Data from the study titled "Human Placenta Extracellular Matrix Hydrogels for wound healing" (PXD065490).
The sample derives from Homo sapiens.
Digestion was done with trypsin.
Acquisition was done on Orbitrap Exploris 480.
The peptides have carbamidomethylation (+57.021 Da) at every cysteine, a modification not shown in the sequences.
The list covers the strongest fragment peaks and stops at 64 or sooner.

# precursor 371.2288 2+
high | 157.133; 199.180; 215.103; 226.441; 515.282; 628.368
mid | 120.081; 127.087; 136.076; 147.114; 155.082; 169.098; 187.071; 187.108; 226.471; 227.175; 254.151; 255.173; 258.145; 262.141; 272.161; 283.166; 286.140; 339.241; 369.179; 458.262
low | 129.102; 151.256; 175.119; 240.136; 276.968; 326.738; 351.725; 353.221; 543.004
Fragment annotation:
129.102 y1-H2O
147.114 y1
199.180 a2
227.175 b2
254.151 internal GPV
258.145 y5++
262.141 y2
369.179 internal GPVD
458.262 y4
515.282 y5
628.368 y6
Interpretation: LLGPVDK
Confidence in the match: 95%
Modifications: none | Formula: C34H60N8O10 | Calculated monoisotopic mass: 740.4432 Da | Share of listed intensity explained: 43% | Bond coverage: 5 of 6 | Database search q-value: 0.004 | Protein's organism: Homo sapiens | Observed mass: 740.443 Da | Residues whose order the peaks leave open: P4-V5